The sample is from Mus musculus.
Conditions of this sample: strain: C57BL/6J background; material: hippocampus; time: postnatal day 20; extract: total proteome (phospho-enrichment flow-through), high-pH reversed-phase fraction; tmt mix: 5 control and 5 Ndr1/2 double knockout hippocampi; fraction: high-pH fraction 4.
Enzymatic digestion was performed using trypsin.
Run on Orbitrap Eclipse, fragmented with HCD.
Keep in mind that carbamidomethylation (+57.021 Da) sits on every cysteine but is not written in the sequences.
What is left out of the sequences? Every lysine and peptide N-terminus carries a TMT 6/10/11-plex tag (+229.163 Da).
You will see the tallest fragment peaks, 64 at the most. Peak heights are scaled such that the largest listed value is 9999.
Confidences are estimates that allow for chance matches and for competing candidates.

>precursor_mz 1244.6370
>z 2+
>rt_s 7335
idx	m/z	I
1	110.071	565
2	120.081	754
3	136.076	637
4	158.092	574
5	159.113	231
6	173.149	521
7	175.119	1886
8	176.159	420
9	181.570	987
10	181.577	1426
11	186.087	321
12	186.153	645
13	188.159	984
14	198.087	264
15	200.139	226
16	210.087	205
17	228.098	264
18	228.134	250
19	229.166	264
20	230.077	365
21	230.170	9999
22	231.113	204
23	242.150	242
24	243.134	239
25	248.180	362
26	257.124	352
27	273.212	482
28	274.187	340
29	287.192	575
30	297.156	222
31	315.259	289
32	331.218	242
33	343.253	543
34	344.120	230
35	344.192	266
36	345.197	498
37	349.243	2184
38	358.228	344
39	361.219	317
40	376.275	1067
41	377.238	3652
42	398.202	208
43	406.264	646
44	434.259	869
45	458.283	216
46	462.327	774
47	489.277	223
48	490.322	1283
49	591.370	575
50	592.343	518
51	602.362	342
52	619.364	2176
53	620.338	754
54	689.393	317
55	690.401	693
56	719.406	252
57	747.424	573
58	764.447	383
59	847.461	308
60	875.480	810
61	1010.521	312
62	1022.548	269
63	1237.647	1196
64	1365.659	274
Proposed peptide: FIEAGQFNDNLYGTSIQSVR
Reliability: confident
Mass error: -0.1 ppm
Explained intensity: 68%
Backbone bonds with an ion: 17 of 19
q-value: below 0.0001
Protein match: Disks large homolog 3 (Dlg3, P70175)
Measured neutral mass: 2487.259 Da
Order not shown by the fragments: N8-D9, G13-T14
Ions assigned: Imm-F = 120.081, Imm-Y = 136.076, y1-NH3+ = 158.092, y1+ = 175.119, int. GQ = 186.087, int. NL-CO = 200.139, int. NL = 228.134, int. ND = 230.077, tag ion = 230.170, int. IQ = 242.150, int. IE = 243.134, int. AGQ = 257.124, y2+ = 274.187, int. NDN = 344.120, y3-NH3+ = 344.192, a1+ = 349.243, y3+ = 361.219, b1+ = 377.238, a2+ = 462.327, y4+ = 489.277, b2+ = 490.322, a3+ = 591.370, y5+ = 602.362, b3+ = 619.364, y6+ = 689.393, b4+ = 690.401, b5+ = 747.424, y8+ = 847.461, b6+ = 875.480, y9+ = 1010.521, b7+ = 1022.548, y11+ = 1237.647, b10+ = 1365.659